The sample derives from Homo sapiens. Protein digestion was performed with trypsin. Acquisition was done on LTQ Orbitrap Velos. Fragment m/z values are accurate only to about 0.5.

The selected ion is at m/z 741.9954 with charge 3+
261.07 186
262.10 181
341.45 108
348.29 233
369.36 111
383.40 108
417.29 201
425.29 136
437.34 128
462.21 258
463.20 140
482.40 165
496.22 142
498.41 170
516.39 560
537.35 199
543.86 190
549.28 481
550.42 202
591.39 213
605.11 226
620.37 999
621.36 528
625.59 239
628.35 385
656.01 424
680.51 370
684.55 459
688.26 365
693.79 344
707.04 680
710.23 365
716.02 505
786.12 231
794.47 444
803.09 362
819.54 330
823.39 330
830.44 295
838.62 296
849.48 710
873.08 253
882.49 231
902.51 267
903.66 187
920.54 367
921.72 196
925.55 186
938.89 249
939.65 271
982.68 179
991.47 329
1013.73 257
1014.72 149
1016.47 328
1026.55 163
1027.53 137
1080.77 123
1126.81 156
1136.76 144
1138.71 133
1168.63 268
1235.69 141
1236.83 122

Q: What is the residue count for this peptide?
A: Its length is 22 residues.

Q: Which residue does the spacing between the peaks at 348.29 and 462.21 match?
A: The step is 113.92; asparagine (N) has residue mass 114.04 and matches it.

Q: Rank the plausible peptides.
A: KNDNGTEAWGC(cam)AATQASNSGGK
ID confidence: high, 99%

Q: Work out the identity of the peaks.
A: y4 (348.29) | y9^2 (425.29) | y5 (462.21) | y11^2 (496.22) | b10^2 (537.35) | y6 (549.28) | y6 M+1 (550.42) | y13^2 (605.11) | y7 (620.37) | y7 M+1 (621.36) | b13^2 (688.26) | b15^2 (803.09) | b8 (830.44) | b16^2 (838.62) | y9 (849.48) | b17-H2O^2 (873.08) | y10-H2O (902.51) | y10-H2O M+1 (903.66) | y10 (920.54) | y10 M+1 (921.72) | b18^2 (938.89) | b19^2 or y20-H2O^2 (982.68) | y20^2 or y11 (991.47) | b9 (1016.47)

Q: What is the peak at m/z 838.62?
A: m/z 838.62 = b16^2; the first 16 residues (KNDNGTEAWGCAATQA), charge 2+.

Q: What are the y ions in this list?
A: y4, y5, y6, y7, y9, y10, y11 and y13.

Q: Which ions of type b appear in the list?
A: b8, b9, b10, b13, b15, b16 and b18.

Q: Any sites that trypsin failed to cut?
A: After K1; 1 in total.